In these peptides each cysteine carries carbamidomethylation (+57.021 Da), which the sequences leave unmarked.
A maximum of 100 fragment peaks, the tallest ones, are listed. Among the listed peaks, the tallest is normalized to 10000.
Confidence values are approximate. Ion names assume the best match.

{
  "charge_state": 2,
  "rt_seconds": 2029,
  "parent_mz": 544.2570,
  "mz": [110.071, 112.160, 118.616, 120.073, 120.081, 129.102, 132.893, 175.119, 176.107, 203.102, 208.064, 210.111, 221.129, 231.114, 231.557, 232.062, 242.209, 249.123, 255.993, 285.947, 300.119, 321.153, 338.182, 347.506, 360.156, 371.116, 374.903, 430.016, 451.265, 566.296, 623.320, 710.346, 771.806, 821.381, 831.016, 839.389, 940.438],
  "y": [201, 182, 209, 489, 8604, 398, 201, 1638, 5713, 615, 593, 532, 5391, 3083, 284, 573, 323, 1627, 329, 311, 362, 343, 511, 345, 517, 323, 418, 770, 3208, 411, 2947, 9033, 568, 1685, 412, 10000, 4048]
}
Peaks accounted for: 120.081: immonium F | 175.119: y1+ | 221.129: a2+ | 231.114: b2-H2O+ | 249.123: b2+ | 321.153: y2-NH3+ | 338.182: y2+ | 360.156: b3-H2O+ | 451.265: y3+ | 566.296: y4+ | 623.320: y5+ | 710.346: y6+ | 821.381: y7-H2O+ | 839.389: y7+ | 940.438: y8+
Sequences that fit:
* FTQ[Deamidated]SGDLYR (confident)
Matched intensity: 79%
Neutral mass: 1086.499 Da
Order not shown by the fragments: none

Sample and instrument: The sample originates from Homo sapiens. Digestion enzyme: trypsin. Fragmentation was carried out by HCD.